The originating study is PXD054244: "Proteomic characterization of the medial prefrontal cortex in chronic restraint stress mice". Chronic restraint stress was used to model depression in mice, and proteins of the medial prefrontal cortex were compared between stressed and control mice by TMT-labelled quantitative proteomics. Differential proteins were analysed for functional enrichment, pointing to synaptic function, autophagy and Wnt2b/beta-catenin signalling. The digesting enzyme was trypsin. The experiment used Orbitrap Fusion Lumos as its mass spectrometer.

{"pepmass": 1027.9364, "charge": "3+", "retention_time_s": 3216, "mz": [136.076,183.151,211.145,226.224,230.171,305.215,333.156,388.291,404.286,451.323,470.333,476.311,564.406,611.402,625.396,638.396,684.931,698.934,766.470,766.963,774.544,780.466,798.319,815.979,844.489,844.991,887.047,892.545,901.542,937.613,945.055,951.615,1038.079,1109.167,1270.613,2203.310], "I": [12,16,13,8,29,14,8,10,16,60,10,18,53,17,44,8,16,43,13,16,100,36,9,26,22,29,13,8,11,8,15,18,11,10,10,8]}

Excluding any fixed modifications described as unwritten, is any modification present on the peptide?
Yes. The peptide carries the following: a TMTpro tag on the N-terminus, a TMTpro tag on K2 and a TMTpro tag on K20.

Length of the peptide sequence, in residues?
A total of 20 residues.

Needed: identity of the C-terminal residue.
It is lysine (K).

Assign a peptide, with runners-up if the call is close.
(tmtpro)-VK(tmtpro)DLGQFYAGLSGEAYPIIK(tmtpro)
Confidence in the match: 99%
Other possibilities: none close

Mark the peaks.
[(136.076, "Imm-Y"), (183.151, "PI-CO internal"), (211.145, "PI internal"), (305.215, "whole tag"), (333.156, "GQF internal"), (404.286, "b1"), (451.323, "y1"), (476.311, "b3++"), (564.406, "y2"), (625.396, "b6++"), (698.934, "b7++"), (774.544, "y4"), (780.466, "b8++"), (815.979, "b9++"), (844.489, "b10++"), (844.991, "b10++ M+1"), (937.613, "y5"), (951.615, "b3")]

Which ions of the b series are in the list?
b1, b3, b6, b7, b8, b9 and b10.

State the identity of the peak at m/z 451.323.
What appears at m/z 451.323 is y1, namely the last residue (K), charge 1+.